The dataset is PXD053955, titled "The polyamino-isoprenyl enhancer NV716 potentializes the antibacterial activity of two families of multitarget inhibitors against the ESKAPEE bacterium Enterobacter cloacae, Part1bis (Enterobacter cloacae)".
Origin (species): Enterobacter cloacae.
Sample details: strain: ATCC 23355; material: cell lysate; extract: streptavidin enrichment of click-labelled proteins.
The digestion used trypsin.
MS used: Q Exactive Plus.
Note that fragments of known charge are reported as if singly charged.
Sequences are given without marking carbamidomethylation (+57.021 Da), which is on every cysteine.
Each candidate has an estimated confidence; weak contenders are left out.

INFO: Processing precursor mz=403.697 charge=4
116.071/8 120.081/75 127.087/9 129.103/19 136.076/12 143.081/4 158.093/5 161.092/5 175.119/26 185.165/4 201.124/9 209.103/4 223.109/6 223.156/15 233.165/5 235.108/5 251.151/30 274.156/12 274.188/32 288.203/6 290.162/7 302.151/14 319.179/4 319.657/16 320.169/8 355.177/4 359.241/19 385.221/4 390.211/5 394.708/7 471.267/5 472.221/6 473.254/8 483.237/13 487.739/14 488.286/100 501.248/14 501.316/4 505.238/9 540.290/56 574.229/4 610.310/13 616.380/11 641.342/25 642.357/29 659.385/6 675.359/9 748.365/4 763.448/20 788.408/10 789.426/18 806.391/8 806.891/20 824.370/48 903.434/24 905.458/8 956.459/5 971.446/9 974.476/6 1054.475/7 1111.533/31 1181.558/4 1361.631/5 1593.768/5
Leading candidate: HLSYHADFTHEVR
P(correct): 0.99
Mods: none | Calculated mass: 1610.7590 Da | Share of listed intensity explained: 57% | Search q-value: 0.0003 | Taxon: Enterobacter cloacae
Peak labels: {"120.081": "imm(F)", "136.076": "imm(Y)", "158.093": "y1-NH3+", "175.119": "y1+", "201.124": "internal LS", "209.103": "internal HA", "223.156": "a2+", "251.151": "b2+", "274.188": "y2+", "319.657": "b5++", "320.169": "b3-H2O+", "355.177": "b6++", "385.221": "y3-H2O+", "394.708": "y6++", "473.254": "a4+", "483.237": "b4-H2O+", "487.739": "y8++", "501.248": "b4+", "540.290": "y4+", "641.342": "y5+", "788.408": "y6+", "806.391": "p++", "824.370": "b7+", "903.434": "y7+", "956.459": "y8-H2O+", "971.446": "b8+", "974.476": "y8+", "1054.475": "b9-H2O+", "1111.533": "y9+", "1361.631": "y11+"}